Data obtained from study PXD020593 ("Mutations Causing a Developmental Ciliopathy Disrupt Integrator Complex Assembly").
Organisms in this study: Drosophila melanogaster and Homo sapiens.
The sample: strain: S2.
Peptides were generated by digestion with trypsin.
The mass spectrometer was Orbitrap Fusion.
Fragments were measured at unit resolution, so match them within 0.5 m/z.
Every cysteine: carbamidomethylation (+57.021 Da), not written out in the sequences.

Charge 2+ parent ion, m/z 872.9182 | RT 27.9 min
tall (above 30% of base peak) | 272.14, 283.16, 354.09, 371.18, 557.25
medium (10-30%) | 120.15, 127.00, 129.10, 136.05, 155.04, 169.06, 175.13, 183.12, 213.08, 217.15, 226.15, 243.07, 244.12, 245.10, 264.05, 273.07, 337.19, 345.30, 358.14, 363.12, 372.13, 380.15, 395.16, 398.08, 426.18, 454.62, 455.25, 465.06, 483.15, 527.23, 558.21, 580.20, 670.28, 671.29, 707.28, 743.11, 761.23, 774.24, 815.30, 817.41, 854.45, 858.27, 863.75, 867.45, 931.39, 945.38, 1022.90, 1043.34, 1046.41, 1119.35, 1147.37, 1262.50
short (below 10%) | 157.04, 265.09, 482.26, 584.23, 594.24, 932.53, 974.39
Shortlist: {"GPQAEDTDNFLWVPR": 0.99}
Theoretical neutral mass: 1743.8216 Da; Mass error: +0.1 ppm; Backbone bonds with an ion: 13 of 14; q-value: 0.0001; Protein: Golgi to ER traffic protein 4 homolog (CG9853, Q9VN19); Location: 96-110; Precursor neutral mass: 1743.822 Da
Annotation: y1 +R = 175.13; y2 +P = 272.14; y3 +V = 371.18; y4 +W = 557.25; y5 +L = 670.28; y6 +F = 817.41; y7 +N = 931.39; y8 +D = 1046.41; y9 +T = 1147.37; y10 +D = 1262.50; b2 +GP = 155.04; b3 +Q = 283.16; b4 +A = 354.09; b5 +E = 483.15; y1-H2O = 157.04; b5-H2O = 465.06; b6-H2O = 580.20; a2 = 127.00; a5 = 455.25; precursor-H2O(2+) = 863.75; immonium F = 120.15; y4 isotope = 558.21; y5 isotope = 671.29; y7 isotope = 932.53